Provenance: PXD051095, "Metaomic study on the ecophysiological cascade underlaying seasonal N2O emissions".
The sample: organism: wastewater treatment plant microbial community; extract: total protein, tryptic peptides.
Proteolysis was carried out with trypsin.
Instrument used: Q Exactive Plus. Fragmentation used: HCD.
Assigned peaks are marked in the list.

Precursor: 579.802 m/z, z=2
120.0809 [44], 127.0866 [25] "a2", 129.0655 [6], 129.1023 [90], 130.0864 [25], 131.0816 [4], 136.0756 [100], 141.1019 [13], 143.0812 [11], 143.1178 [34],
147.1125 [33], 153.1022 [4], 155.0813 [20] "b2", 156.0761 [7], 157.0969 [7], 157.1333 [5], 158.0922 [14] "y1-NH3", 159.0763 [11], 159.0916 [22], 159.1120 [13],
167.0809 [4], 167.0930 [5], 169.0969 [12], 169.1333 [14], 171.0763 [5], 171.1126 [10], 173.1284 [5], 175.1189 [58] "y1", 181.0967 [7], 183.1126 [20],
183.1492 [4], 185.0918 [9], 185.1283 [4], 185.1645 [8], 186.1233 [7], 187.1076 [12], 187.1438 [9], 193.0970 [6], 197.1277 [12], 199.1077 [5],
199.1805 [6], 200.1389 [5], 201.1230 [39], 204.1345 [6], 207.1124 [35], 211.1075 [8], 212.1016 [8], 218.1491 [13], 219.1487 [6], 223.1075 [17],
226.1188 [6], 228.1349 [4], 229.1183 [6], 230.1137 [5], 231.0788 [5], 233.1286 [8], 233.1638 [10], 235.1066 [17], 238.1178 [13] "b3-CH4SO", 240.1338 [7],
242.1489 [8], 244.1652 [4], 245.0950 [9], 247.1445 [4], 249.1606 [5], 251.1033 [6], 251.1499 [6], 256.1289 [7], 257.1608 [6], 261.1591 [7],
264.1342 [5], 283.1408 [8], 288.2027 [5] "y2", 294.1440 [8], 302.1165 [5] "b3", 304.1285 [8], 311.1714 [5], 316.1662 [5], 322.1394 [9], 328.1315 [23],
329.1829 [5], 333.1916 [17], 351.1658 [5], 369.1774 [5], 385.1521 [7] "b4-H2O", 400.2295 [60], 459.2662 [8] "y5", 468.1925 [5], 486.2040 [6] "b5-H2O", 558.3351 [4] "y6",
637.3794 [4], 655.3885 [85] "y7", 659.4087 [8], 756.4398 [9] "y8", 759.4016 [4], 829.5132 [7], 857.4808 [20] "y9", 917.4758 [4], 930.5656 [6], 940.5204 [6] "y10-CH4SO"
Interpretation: GPM[Oxidation]TTPVGGGIR
Assignment confidence: very high
Molecular formula: C48H83N15O16S; Calculated mass: 1157.5863 Da; Backbone bonds with an ion: 8 of 11; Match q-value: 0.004; Precursor neutral mass: 1157.589 Da